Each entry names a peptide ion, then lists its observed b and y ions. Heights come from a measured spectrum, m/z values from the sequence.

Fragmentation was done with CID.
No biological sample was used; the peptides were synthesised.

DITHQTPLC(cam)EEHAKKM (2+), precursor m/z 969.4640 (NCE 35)
278.153 18 y2
330.166 4 b3
406.248 84 y3
453.738 2 b8++
467.225 130 b4
477.285 55 y4
516.734 5 y8++
533.753 6 b9++
573.276 4 y9++
595.283 315 b5
598.274 4 b10++
614.344 135 y5
621.802 7 y10++
672.326 2 y11++
696.331 365 b6
731.325 105 b12++
736.355 28 y12++
743.387 105 y6
766.844 178 b13++
793.384 10 b7
804.885 252 y13++
830.891 576 b14++
855.409 415 y14++
872.429 80 y7
894.939 999 b15++
906.468 90 b8
911.951 505 y15++
1032.460 105 y8
1066.499 126 b9
1145.544 36 y9
1195.541 163 b10
1242.597 869 y10
1324.584 220 b11
1343.645 494 y11
1461.643 135 b12
1471.703 121 y12
1532.680 141 b13
1608.762 22 y13
1660.775 85 b14
1709.810 6 y14
1788.870 1 b15

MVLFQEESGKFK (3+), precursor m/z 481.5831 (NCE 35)
147.113 1 y1
231.116 79 b2
240.152 1 y4++
283.668 3 y5++
294.181 2 y2
344.200 14 b3
348.190 5 y6++
412.711 4 y7++
422.276 1 y3
479.298 1 y4
491.269 2 b4
550.275 113 y9++
566.330 8 y5
575.284 1 b10++
606.817 999 y10++
619.327 3 b5
648.818 2 b11++
656.351 260 y11++
695.372 4 y6
748.370 3 b6
824.415 4 y7
877.412 1 b7
952.473 2 y8
964.444 1 b8
1021.466 1 b9
1099.542 1 y9
1149.561 1 b10

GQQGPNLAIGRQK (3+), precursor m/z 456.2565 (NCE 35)
147.113 3 y1
186.087 105 b2
275.171 1 y2
301.193 2 y5++
314.146 38 b3
336.711 7 y6++
371.167 13 b4
393.253 3 y7++
450.275 71 y8++
488.294 5 y4
498.801 60 y9++
527.312 302 y10++
546.799 6 b11++
591.341 999 y11++
601.378 12 y5
610.828 15 b12++
655.370 2 y12++
672.415 2 y6
695.347 1 b7
766.384 1 b8
785.499 1 y7
899.542 1 y8
1092.591 1 b11

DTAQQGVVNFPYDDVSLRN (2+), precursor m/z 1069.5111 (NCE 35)
402.246 43 y3
416.178 27 b4
489.278 206 y4
544.236 52 b5
588.346 86 y5
601.258 28 b6
613.296 8 y10++
670.318 6 y11++
700.326 187 b7
703.373 140 y6
719.852 10 y12++
769.386 9 y13++
799.394 234 b8
818.400 106 y7
861.926 55 y15++
913.437 148 b9
925.955 46 y16++
981.464 52 y8
1011.998 17 y18++
1060.506 207 b10
1078.516 999 y9
1157.559 11 b11
1225.585 501 y10
1320.622 29 b12
1339.628 673 y11
1435.649 29 b13
1438.696 529 y12
1537.765 42 y13
1550.676 22 b14
1594.786 163 y14
1649.744 97 b15
1722.845 30 y15
1736.776 26 b16
1849.860 61 b17
1850.903 95 y16

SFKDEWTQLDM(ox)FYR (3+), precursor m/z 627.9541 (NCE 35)
182.105 5 b3++
235.108 36 b2
239.618 2 b4++
243.129 23 y3++
304.140 3 b5++
316.647 35 y4++
338.182 116 y2
363.203 70 b3
374.160 106 y5++
397.179 31 b6++
430.702 287 y6++
447.703 118 b7++
478.230 35 b4
485.251 206 y3
494.731 226 y7++
511.733 404 b8++
545.255 394 y8++
568.275 645 b9++
607.272 314 b5
632.286 31 y4
638.295 63 y9++
699.306 130 b11++
702.816 8 y10++
747.313 999 y5
760.330 48 y11++
772.840 183 b12++
793.352 286 b6
824.377 278 y12++
854.372 274 b13++
860.397 617 y6
894.399 172 b7
988.456 166 y7
1022.458 181 b8
1089.503 14 y8
1135.542 50 b9
1250.569 12 b10

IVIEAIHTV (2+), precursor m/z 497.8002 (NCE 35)
213.160 371 b2
219.134 26 y2
235.142 2 y4++
326.244 72 b3
335.182 5 y6++
356.193 131 y3
391.724 245 y7++
439.261 68 b8++
441.258 14 y8++
455.286 67 b4
469.277 506 y4
526.324 92 b5
540.314 146 y5
639.408 94 b6
669.357 220 y6
776.466 43 b7
782.441 999 y7
877.514 27 b8
881.509 24 y8

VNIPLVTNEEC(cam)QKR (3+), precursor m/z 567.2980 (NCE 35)
175.119 1 y1
214.119 192 b2
216.140 1 y3++
303.214 1 y2
327.203 151 b3
360.677 1 y5++
424.255 1 b4
425.198 1 y6++
431.272 2 y3
482.219 3 y7++
532.743 16 y8++
537.340 15 b5
582.277 21 y9++
591.303 1 y4
638.819 100 y10++
687.346 999 y11++
743.888 324 y12++
800.909 78 y13++
849.388 1 y6
963.431 1 y7
980.541 1 b9
1109.584 1 b10
1163.547 1 y9